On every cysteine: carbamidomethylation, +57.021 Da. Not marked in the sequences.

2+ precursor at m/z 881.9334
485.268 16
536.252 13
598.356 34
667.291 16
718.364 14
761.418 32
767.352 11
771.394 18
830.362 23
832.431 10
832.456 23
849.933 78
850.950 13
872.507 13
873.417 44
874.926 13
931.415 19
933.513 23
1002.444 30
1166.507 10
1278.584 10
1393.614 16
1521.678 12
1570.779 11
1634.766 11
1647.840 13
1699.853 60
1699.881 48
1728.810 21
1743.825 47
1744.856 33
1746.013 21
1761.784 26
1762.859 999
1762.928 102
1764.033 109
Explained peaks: 485.268 b4; 536.252 y4; 598.356 b5; 667.291 y5; 761.418 b6; 830.362 y6; 832.456 b7; 849.933 p-64^2; 873.417 p-17^2; 931.415 y7; 933.513 b8; 1002.444 y8; 1278.584 y10; 1393.614 y11; 1521.678 y12; 1634.766 y13; 1762.859 p
Shortlist:
* KIQDLYATYMNM(+15.99)QK	0.90
* KIQDLYATYM(+15.99)NMQK	0.05
Mods: oxidation on M12
Molecular formula: C77H123N19O24S2
Monoisotopic mass: 1761.8430 Da
Error: +5.3 ppm
Matched intensity: 70%
Bond coverage: 10 of 13
Precursor neutral mass: 1761.852 Da

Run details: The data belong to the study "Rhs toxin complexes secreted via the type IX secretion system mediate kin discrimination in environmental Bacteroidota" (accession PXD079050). Origin (species): Chryseobacterium nematophagum. Recorded for this sample: material: culture supernatant (secreted proteins); time: overnight culture; extract: TCA precipitation. Enzymatic digestion was performed using trypsin. MS instrument: timsTOF HT.